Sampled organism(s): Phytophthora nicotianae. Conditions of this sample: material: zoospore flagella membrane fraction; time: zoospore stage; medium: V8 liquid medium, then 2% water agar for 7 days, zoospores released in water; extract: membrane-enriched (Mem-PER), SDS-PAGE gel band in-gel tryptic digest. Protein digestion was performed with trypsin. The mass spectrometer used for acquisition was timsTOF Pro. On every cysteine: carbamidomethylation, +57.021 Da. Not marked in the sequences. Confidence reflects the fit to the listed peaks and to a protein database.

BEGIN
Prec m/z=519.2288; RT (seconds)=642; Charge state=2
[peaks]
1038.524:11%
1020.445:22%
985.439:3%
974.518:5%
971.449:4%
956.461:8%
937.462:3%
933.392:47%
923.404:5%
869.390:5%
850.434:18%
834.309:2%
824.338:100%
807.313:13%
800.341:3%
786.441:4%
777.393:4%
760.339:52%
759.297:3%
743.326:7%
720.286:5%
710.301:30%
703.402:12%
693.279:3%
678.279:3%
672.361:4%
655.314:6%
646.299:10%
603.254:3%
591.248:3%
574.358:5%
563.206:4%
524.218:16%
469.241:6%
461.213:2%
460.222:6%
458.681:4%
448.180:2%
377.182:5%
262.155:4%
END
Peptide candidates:
1) NVNWM(ox)DSR: 99%
Modified residues: oxidation on M5; Formula: C42H64N14O15S; Calculated mass: 1036.4396 Da; Error: +3.3 ppm; Cleavages seen: 6 of 7; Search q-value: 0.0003; Observed mass: 1036.443 Da; Residues whose order the peaks leave open: S7-R8
Assigned peaks: 262.155 y2, 377.182 y3, 460.222 y4-CH4SO, 524.218 y4, 646.299 y5-CH4SO, 693.279 y5-NH3, 710.301 y5, 759.297 b6-NH3, 807.313 y6-NH3, 824.338 y6, 923.404 y7